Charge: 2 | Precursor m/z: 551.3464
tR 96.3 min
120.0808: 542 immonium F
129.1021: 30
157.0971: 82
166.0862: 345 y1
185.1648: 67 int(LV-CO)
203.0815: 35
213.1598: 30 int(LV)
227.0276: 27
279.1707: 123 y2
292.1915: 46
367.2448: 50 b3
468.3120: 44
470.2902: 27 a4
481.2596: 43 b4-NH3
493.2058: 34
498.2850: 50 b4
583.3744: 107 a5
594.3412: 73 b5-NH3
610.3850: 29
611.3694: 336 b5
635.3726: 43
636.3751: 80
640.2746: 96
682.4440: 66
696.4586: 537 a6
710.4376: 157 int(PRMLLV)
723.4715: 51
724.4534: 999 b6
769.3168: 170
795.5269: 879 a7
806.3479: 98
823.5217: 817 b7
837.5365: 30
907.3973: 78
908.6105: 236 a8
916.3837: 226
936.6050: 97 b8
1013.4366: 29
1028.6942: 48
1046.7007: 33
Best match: IPRMLLVLF (prob. 0.99)
PTMs: none; Mass error: +0.2 ppm; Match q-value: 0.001; Source protein: Discoidin domain-containing receptor 2 (DDR2, Q16832); Position in protein: 4-12; Taxon: Homo sapiens; Order taken from the database: I1-R3

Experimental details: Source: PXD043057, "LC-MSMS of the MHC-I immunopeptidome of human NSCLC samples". This one is from Homo sapiens. Sample conditions: material: lung tumor tissue; clinical group: non-small cell lung carcinoma; extract: MHC class I immunoprecipitation (W6/32), eluted peptides. Enzyme field: none; sample not digested. Instrument used: orbitrap.